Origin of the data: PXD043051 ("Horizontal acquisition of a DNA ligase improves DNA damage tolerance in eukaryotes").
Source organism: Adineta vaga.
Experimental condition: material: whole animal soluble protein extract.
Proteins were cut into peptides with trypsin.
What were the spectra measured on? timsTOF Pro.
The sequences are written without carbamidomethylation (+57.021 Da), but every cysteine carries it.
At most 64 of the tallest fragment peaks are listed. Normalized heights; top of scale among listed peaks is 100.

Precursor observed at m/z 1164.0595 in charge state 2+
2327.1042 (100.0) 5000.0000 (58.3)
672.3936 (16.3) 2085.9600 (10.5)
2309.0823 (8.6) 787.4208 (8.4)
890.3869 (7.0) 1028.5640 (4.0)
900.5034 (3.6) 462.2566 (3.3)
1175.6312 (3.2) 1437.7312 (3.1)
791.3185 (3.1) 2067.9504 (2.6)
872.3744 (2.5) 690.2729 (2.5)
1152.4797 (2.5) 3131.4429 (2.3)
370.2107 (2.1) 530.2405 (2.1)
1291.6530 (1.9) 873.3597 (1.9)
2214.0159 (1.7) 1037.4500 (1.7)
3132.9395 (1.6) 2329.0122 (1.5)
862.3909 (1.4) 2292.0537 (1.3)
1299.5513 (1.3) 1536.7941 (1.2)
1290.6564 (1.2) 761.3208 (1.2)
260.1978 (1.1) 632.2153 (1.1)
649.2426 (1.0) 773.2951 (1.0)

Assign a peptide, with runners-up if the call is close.
LQQCCTVFDFQLDPLSDLK [99%]

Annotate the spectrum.
260.1978 (y(2) +LK) | 462.2566 (y(4) +SD) | 672.3936 (y(6) +PL) | 787.4208 (y(7) +D) | 900.5034 (y(8) +L) | 1028.5640 (y(9) +Q) | 1175.6312 (y(10) +F) | 1290.6564 (y(11) +D) | 1437.7312 (y(12) +F) | 1536.7941 (y(13) +V) | 2085.9600 (y(17)) | 2214.0159 (y(18) +Q) | 370.2107 (b(3) +LQQ) | 530.2405 (b(4) +C) | 690.2729 (b(5) +C) | 791.3185 (b(6) +T) | 890.3869 (b(7) +V) | 1037.4500 (b(8) +F) | 1152.4797 (b(9) +D) | 1299.5513 (b(10) +F) | 872.3744 (b(7)-18) | 873.3597 (b(7)-17) | 862.3909 (a(7)) | 2327.1042 (prec)

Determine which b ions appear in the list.
b3, b4, b5, b6, b7, b8, b9 and b10.

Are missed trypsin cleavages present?
Missed cleavages: none.

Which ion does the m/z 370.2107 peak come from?
m/z 370.2107 represents b(3), namely the first 3 residues (LQQ), charge 1+.